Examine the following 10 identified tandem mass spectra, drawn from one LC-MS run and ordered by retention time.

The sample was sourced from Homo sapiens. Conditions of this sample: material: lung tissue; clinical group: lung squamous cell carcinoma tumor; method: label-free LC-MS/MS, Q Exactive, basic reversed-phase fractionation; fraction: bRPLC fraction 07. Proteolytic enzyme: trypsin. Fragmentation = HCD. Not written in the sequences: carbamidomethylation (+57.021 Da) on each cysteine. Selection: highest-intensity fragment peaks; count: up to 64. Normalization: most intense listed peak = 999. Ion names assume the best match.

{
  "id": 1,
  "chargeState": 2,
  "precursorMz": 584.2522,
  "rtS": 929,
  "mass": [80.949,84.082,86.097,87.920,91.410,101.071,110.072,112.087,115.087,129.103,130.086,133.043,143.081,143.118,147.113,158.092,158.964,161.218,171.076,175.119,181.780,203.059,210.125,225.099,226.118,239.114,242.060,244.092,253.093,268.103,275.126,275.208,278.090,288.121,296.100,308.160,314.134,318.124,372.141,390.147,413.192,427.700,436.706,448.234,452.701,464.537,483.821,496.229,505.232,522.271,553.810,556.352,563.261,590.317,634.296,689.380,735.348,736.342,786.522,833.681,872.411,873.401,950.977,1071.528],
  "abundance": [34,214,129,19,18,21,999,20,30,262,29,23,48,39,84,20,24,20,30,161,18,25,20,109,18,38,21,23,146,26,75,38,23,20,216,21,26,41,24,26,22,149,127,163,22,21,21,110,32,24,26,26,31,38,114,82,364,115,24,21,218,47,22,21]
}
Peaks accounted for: y1+ +R at 175.119, y3+ +LC at 448.234, y4+ +D at 563.261, y5+ +A at 634.296, y6+ +T at 735.348, y7+ +H at 872.411, y7++ at 436.706, y8++ +H at 505.232, b2+ +(carb)-DH at 296.100, y1-NH3+ at 158.092, y2-NH3+ at 318.124, y7-H2O++ at 427.700, y8-H2O++ at 496.229, b2-H2O+ at 278.090, a2+ at 268.103, internal HT at 239.114, internal HH at 275.126, internal TAD at 288.121, immonium L/I at 86.097, immonium H at 110.072, immonium R-NH3 at 112.087, immonium C(cam) at 133.043
Peptide call: (carb)-DHHTADLCR
Confidence: near certain
Lower-ranked matches: -
Mass error: +1.0 ppm; Intensity explained: 62%; Bonds covered: 7 of 8

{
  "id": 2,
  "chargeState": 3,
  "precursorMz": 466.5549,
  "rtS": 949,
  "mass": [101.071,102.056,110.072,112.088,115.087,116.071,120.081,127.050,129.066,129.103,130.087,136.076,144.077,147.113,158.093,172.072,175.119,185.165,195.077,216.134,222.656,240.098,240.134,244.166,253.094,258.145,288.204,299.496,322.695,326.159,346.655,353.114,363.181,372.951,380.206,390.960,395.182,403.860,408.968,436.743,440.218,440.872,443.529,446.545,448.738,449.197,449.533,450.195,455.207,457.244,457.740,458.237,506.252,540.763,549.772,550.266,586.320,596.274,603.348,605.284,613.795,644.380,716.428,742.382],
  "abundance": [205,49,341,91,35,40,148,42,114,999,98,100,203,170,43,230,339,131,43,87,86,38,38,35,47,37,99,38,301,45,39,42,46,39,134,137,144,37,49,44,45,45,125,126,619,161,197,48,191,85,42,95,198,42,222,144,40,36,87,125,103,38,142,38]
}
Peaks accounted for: y1+ +R at 175.119, y2+ +L at 288.204, y3++ +R at 222.656, y5+ +AE at 644.380, y5++ at 322.695, y6++ +D at 380.206, y7++ +H at 448.738, y8++ +D at 506.252, y9++ +S at 549.772, y10++ +Q at 613.795, b1+ +(carb)-Q at 172.072, y1-NH3+ at 158.093, y6-NH3+ at 742.382, y9-H2O++ at 540.763, y10-NH3++ at 605.284, a1+ at 144.077, internal DH at 253.094, immonium Q at 101.071, immonium E at 102.056, immonium H at 110.072, immonium R-NH3 at 112.088
Peptide call: (carb)-QQSDHDAERLR
Confidence: near certain
Lower-ranked matches: -
Mass error: -1.1 ppm; Intensity explained: 45%; Bonds covered: 9 of 10

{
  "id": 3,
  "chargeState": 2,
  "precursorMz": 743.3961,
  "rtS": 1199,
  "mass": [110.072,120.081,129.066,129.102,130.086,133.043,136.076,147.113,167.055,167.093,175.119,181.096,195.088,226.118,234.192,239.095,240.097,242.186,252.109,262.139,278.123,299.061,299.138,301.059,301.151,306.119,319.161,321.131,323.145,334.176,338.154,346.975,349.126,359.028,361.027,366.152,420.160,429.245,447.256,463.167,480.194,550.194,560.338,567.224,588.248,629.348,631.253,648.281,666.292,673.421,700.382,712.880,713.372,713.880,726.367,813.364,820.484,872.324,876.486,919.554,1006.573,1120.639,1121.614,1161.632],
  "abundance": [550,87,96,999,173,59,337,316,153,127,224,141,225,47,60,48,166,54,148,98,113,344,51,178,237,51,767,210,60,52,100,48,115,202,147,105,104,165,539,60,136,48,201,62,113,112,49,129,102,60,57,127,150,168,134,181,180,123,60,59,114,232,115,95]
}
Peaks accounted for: y1+ +K at 147.113, y2+ +D at 262.139, y3+ +G at 319.161, y4+ +K at 447.256, y5+ +I at 560.338, y6+ +L at 673.421, y7+ +F at 820.484, y8+ +V at 919.554, y10+ +NS at 1120.639, y11++ +H at 629.348, b3+ +(carb)-QGH at 366.152, b4+ +N at 480.194, b5+ +S at 567.224, b6+ +V at 666.292, b7+ +F at 813.364, y1-H2O+ at 129.102, y1-NH3+ at 130.086, y3-H2O+ at 301.151, y4-H2O+ at 429.245, b3-NH3+ at 349.126, b4-NH3+ at 463.167, b5-NH3+ at 550.194, b6-H2O+ at 648.281, a3+ at 338.154, internal GH-CO at 167.093, internal GH at 195.088, internal IK at 242.186, internal HN at 252.109, internal SVF at 334.176, immonium H at 110.072, immonium F at 120.081
Peptide call: (carb)-QGHNSVFLIKGDK
Confidence: near certain
Lower-ranked matches: -
Mass error: +2.7 ppm; Intensity explained: 61%; Bonds covered: 11 of 12

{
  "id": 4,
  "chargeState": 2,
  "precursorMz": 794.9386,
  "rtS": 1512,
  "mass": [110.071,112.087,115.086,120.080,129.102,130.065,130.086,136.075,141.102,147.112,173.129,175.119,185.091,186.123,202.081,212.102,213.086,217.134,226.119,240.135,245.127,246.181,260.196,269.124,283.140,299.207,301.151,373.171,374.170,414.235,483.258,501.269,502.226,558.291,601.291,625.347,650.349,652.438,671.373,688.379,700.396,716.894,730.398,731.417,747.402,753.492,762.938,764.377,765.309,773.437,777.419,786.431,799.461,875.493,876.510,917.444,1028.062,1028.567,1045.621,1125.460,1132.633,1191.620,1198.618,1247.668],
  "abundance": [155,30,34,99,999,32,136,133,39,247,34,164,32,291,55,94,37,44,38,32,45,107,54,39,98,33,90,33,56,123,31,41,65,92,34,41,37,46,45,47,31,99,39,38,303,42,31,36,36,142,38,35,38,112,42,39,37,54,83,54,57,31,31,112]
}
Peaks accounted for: y1+ +K at 147.112, y2+ +V at 246.181, y5+ +FEQ at 650.349, y6+ +P at 747.402, y7+ +K at 875.493, y10+ +SGL at 1132.633, y11+ +D at 1247.668, y12++ +K at 688.379, y13++ +G at 716.894, b6+ at 601.291, y1-NH3+ at 130.086, y9-NH3+ at 1028.567, b11-NH3+ at 1198.618, a1+ at 129.102, a2+ at 186.123, p-NH3++ at 786.431, internal PF-CO at 217.134, internal PF at 245.127, internal GLK at 299.207, internal GKD at 301.151, internal DSGL at 373.171, internal PFE at 374.170, internal PFEQ at 502.226, immonium F at 120.080
Peptide call: (carb)-LGKDSGLKPFEQVK
Confidence: near certain
Lower-ranked matches: -
Mass error: +0.4 ppm; Intensity explained: 58%; Bonds covered: 10 of 13

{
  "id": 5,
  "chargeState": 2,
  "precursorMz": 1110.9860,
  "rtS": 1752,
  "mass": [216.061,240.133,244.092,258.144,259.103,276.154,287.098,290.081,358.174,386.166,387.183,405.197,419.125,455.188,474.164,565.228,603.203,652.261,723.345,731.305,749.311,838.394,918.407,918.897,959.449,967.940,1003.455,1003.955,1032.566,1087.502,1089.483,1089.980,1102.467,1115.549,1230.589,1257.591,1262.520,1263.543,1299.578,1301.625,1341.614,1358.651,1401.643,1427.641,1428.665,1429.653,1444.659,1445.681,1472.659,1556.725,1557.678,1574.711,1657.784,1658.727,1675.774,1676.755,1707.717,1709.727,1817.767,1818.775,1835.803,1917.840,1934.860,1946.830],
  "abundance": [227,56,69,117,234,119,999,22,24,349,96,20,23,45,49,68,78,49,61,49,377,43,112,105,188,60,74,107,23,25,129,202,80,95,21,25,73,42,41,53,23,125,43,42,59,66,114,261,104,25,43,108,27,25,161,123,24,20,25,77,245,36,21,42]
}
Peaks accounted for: y2+ +EK at 276.154, y3+ +E at 405.197, y4+ +C at 565.228, y5+ +S at 652.261, y6+ +P at 749.311, y8+ +PL at 959.449, y9+ +R at 1115.549, y10+ +W at 1301.625, y11+ +G at 1358.651, y12+ +S at 1445.681, y12++ at 723.345, y13+ +E at 1574.711, y14+ +T at 1675.774, y14++ at 838.394, y15+ +C at 1835.803, y15++ at 918.407, y16+ +V at 1934.860, y16++ at 967.940, y17++ +A at 1003.455, b2+ +(carb)-GD at 216.061, b3+ +A at 287.098, b4+ +V at 386.166, b11+ at 1262.520, b13+ +PL at 1472.659, y2-H2O+ at 258.144, y3-H2O+ at 387.183, y6-H2O+ at 731.305, y11-NH3+ at 1341.614, y12-NH3+ at 1428.665, y13-H2O+ at 1556.725, y15-NH3+ at 1818.775, y16-NH3+ at 1917.840, a3+ at 259.103, a4+ at 358.174, a13+ at 1444.659, p-NH3++ at 1102.467, internal CE at 290.081, internal CEE at 419.125, internal PSCE at 474.164, internal PSCEE at 603.203, y17++ M+1 at 1003.955
Peptide call: (carb)-GDAVCTESGWRPLPSCEEK
Confidence: near certain
Lower-ranked matches: -
Mass error: -0.1 ppm; Intensity explained: 80%; Bonds covered: 15 of 18

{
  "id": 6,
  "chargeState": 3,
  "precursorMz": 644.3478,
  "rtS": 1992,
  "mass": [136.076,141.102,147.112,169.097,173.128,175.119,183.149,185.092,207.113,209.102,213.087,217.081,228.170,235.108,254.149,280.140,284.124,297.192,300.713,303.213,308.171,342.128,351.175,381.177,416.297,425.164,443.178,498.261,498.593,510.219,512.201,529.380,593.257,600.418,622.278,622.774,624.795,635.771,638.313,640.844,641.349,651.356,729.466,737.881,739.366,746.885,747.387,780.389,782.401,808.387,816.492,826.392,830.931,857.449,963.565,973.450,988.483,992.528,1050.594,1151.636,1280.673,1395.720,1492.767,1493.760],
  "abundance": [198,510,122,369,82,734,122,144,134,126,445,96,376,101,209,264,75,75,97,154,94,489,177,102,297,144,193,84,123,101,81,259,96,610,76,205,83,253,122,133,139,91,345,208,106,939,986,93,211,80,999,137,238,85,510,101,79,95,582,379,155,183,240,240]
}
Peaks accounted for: y1+ +R at 175.119, y2+ +K at 303.213, y3+ +L at 416.297, y4+ +L at 529.380, y5+ +A at 600.418, y5++ at 300.713, y6+ +E at 729.466, y7+ +S at 816.492, y8+ +F at 963.565, y9+ +S at 1050.594, y10+ +T at 1151.636, y11+ +E at 1280.673, y11++ at 640.844, y12+ +D at 1395.720, y13+ +P at 1492.767, y13++ at 746.885, y14++ +A at 782.401, y15++ +P at 830.931, b7+ at 780.389, y13-H2O++ at 737.881, b2-NH3+ at 254.149, internal PA-CO at 141.102, internal PA at 169.097, internal PD-CO at 185.092, internal SF-CO at 207.113, internal PD at 213.087, internal SE at 217.081, internal SF at 235.108, internal APD at 284.124, internal KPA at 297.192, internal PDE at 342.128, internal PAPD at 381.177, internal PDET at 443.178, internal PAPDE at 510.219, y11++ M+1 at 641.349, y13++ M+1 at 747.387, y13+ M+1 at 1493.760
Peptide call: (carb)-VKPAPDETSFSEALLKR
Confidence: near certain
Lower-ranked matches: -
Mass error: +2.9 ppm; Intensity explained: 77%; Bonds covered: 15 of 16

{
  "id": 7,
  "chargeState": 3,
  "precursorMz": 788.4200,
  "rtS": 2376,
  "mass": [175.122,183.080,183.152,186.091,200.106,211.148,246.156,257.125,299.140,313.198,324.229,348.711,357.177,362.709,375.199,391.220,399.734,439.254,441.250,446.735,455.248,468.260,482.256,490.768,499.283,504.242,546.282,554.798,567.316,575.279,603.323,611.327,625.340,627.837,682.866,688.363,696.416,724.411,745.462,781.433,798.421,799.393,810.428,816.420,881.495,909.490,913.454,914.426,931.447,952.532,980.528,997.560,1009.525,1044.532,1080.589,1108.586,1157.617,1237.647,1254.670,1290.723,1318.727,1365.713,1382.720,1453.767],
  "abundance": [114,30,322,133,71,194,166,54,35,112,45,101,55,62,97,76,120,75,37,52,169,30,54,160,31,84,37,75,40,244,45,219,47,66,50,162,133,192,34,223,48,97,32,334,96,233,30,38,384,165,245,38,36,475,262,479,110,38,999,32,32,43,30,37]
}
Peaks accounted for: y2+ +AR at 246.156, y3+ +E at 375.199, y4+ +E at 504.242, y5+ +A at 575.279, y6+ +L at 688.363, y7+ +Q at 816.420, y8+ +D at 931.447, y9+ +I at 1044.532, y10+ +I at 1157.617, y11+ +P at 1254.670, y11++ at 627.837, y12+ +Q at 1382.720, y13+ +A at 1453.767, b3+ +VGR at 313.198, b6+ +PSN at 611.327, b7+ +I at 724.411, b7++ at 362.709, b8+ +G at 781.433, b8++ at 391.220, b9+ +Q at 909.490, b9++ at 455.248, b10+ +A at 980.528, b10++ at 490.768, b11+ +Q at 1108.586, b11++ at 554.798, b12++ +P at 603.323, b13+ +I at 1318.727, y7-NH3+ at 799.393, y8-NH3+ at 914.426, y11-NH3+ at 1237.647, y12-NH3+ at 1365.713, y12-H2O++ at 682.866, b9-NH3++ at 446.735, b10-NH3++ at 482.256, b11-NH3++ at 546.282, a7+ at 696.416, a9+ at 881.495, a10+ at 952.532, a11+ at 1080.589, a13+ at 1290.723, internal GQA at 257.125, internal PII at 324.229, internal IDQ at 357.177, internal PIID at 439.254, internal PIIDQ at 567.316
Peptide call: VGRPSNIGQAQPIIDQLAEEAR at M+1
Confidence: very likely
Lower-ranked matches: -
Intensity explained: 82%; Bonds covered: 16 of 21

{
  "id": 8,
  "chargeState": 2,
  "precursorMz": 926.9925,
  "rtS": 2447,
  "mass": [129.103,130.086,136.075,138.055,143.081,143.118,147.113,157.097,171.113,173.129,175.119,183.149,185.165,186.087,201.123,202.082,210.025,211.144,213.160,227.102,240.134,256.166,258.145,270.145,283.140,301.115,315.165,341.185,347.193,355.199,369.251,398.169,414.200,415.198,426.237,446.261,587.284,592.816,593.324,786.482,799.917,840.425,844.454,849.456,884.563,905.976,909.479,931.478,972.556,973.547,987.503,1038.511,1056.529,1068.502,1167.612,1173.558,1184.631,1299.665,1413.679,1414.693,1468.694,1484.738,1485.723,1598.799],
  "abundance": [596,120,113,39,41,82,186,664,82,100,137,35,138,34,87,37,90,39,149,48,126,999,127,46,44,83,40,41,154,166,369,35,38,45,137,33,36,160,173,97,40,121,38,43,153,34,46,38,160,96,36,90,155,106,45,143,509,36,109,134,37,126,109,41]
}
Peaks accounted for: y1+ +K at 147.113, y3+ +AE at 347.193, y4+ +V at 446.261, y7+ +RLA at 786.482, y9+ +AD at 972.556, y11+ +PD at 1184.631, y11++ at 592.816, y12+ +D at 1299.665, y14+ +AN at 1484.738, b1+ +(carb)-I at 157.097, b2+ +V at 256.166, b3+ +L at 369.251, y1-NH3+ at 130.086, y2-H2O+ at 258.145, y11-NH3+ at 1167.612, y16-NH3++ at 840.425, a1+ at 129.103, internal AV-CO at 143.118, internal AV at 171.113, internal VL-CO at 185.165, internal AN at 186.087, internal VL at 213.160, internal AND at 301.115, internal ANDP at 398.169, internal LAND at 414.200
Peptide call: (carb)-IVLANDPDADRLAVAEK
Confidence: near certain
Lower-ranked matches: -
Mass error: +0.8 ppm; Intensity explained: 63%; Bonds covered: 10 of 16

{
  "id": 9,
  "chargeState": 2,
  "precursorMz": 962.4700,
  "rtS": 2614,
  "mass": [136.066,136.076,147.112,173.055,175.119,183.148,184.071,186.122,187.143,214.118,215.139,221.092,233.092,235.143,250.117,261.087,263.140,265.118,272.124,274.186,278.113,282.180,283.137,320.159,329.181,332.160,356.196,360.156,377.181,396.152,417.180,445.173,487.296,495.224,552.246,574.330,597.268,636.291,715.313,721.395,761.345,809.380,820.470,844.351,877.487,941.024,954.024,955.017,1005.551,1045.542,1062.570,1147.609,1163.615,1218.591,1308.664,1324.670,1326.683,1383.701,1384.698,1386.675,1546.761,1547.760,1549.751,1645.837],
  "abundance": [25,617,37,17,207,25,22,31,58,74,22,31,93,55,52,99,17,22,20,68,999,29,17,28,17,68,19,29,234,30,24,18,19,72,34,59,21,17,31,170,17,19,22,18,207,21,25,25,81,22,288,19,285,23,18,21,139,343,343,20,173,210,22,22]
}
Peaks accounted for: y1+ +R at 175.119, y2+ +V at 274.186, y4+ +NV at 487.296, y5+ +S at 574.330, y6+ +F at 721.395, y7+ +V at 820.470, y8+ +G at 877.487, y9+ +Q at 1005.551, y10+ +G at 1062.570, y11+ +T at 1163.615, y12+ +Y at 1326.683, y13+ +G at 1383.701, y14+ +Y at 1546.761, y15+ +V at 1645.837, b2+ +YN at 278.113, b3+ +V at 377.181, b5+ +YG at 597.268, y10-NH3+ at 1045.542, y12-H2O+ at 1308.664, b2-NH3+ at 261.087, b3-NH3+ at 360.156, b7-NH3+ at 844.351, a2+ at 250.117, internal NV-CO at 186.122, internal NV at 214.118, internal YG at 221.092, internal VY-CO at 235.143, internal VY at 263.140, internal YT at 265.118, internal VYG at 320.159, immonium Y at 136.076, y13+ M+1 at 1384.698, y14+ M+1 at 1547.760
Peptide call: YNVYGYTGQGVFSNVVR at M+1
Confidence: very likely
Lower-ranked matches: -
Intensity explained: 85%; Bonds covered: 14 of 16

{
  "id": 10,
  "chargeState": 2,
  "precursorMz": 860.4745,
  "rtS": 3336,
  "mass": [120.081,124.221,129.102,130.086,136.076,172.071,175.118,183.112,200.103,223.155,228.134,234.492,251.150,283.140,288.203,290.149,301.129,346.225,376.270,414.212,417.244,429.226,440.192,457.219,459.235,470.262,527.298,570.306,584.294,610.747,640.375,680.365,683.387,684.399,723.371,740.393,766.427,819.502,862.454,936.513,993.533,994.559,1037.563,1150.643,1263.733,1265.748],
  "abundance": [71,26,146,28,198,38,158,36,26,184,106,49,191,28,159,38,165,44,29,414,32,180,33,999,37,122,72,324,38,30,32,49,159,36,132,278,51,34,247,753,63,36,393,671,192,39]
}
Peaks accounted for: y1+ +R at 175.118, y2+ +L at 288.203, y3+ +E at 417.244, y6+ +PPE at 740.393, y8+ +PV at 936.513, y9+ +T at 1037.563, y10+ +L at 1150.643, y11+ +I at 1263.733, b3+ +(carb)-LYH at 457.219, b4+ +I at 570.306, b5+ +L at 683.387, y6-NH3+ at 723.371, b6-H2O+ at 766.427, a1+ at 129.102, a3+ at 429.226, internal HI-CO at 223.155, internal HI at 251.150, internal YH at 301.129, internal YHI at 414.212, internal YHIL at 527.298, immonium Y at 136.076
Peptide call: (carb)-LYHILTPVPPEELR
Confidence: near certain
Lower-ranked matches: -
Mass error: -0.6 ppm; Intensity explained: 82%; Bonds covered: 8 of 13